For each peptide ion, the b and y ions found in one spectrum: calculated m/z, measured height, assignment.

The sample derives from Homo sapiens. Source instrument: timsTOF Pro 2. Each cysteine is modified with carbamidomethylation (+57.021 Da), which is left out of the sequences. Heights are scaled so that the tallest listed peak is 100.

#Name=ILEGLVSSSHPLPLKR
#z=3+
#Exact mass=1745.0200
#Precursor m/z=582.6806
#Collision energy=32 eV
ProductMz,Relative intensity [%],annotation
356.218,34,b3
413.239,27,b4
416.298,19,y3
430.777,31,y7^2
513.351,31,y4
517.809,27,y9^2
526.324,16,b5
561.325,28,y10^2
610.859,69,y11^2
626.435,13,y5
667.401,49,y12^2
695.912,49,y13^2
723.488,100,y6
760.433,49,y14^2
816.975,37,y15^2
860.547,22,y7
947.578,22,y8
1034.611,12,y9
1121.643,9,y10
1220.711,10,y11

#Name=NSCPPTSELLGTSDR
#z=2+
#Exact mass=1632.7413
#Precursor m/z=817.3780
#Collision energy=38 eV
ProductMz,Relative intensity [%],annotation
362.113,100,b3
459.166,47,b4
535.247,66,y5
648.331,50,y6
657.266,39,b6
761.415,58,y7
977.490,5,y9
1175.590,40,y11
1272.643,51,y12

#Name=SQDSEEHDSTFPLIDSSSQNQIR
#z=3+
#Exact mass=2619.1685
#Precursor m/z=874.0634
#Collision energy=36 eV
ProductMz,Relative intensity [%],annotation
416.262,42,y3
658.363,37,y5
679.357,84,y12^2
680.768,62,b12^2
745.395,22,y6
832.427,53,y7
919.459,100,y8
1034.486,37,y9
1147.570,47,y10
1357.707,32,y12

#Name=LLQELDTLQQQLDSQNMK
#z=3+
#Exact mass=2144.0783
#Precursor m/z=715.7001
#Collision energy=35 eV
ProductMz,Relative intensity [%],annotation
355.234,44,b3
392.196,52,y3
482.232,63,y8^2
484.277,13,b4
520.255,33,y4
597.361,51,b5
607.287,100,y5
712.388,31,b6
722.314,65,y6
813.435,29,b7
835.398,41,y7
963.456,34,y8
1016.504,34,y17^2
1091.515,51,y9

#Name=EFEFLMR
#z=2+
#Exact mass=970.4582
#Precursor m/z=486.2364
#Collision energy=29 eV
ProductMz,Relative intensity [%],annotation
277.118,36,b2
306.159,39,y2
406.161,24,b3
419.243,63,y3
566.312,100,y4
666.313,22,b5
695.354,74,y5
842.423,20,y6

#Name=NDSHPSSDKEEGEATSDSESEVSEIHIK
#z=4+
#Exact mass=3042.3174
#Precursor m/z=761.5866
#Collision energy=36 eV
ProductMz,Relative intensity [%],annotation
260.197,14,y2
397.256,29,y3
413.245,28,y7^2
454.168,20,b4
477.766,21,y8^2
510.340,28,y4
521.282,21,y9^2
549.228,19,b10^2
551.221,31,b5
613.750,15,b11^2
629.320,19,y11^2
639.382,17,y5
642.260,13,b12^2
706.782,32,b13^2
725.285,13,b7
726.414,100,y6
730.349,7,y13^2
742.300,21,b14^2
780.873,13,y14^2
792.824,20,b15^2
816.392,19,y15^2
825.483,49,y7
836.340,10,b16^2
840.312,29,b8
893.854,54,b17^2
909.424,11,y17^2
937.370,23,b18^2
954.525,17,y8
968.407,12,b9
973.945,12,y18^2
1001.891,16,b19^2
1038.466,25,y19^2
1041.557,12,y9
1045.407,8,b20^2
1109.928,20,b21^2
1170.600,12,y10
1267.500,16,b24^2
1372.659,12,y12

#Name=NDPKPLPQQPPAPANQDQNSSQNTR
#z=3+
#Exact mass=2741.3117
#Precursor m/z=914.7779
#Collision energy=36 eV
ProductMz,Relative intensity [%],annotation
390.210,100,y3
509.769,63,b9^2
589.263,61,y10^2
605.300,40,y5
665.362,37,b6
690.867,43,b13^2
730.330,67,y13^2
806.375,66,y7
814.375,52,y15^2
862.901,81,y16^2
890.473,40,b8
934.434,50,y8
1018.532,85,b9
1049.461,75,y9
1283.674,19,b12
1284.607,32,b24^2
1459.652,37,y13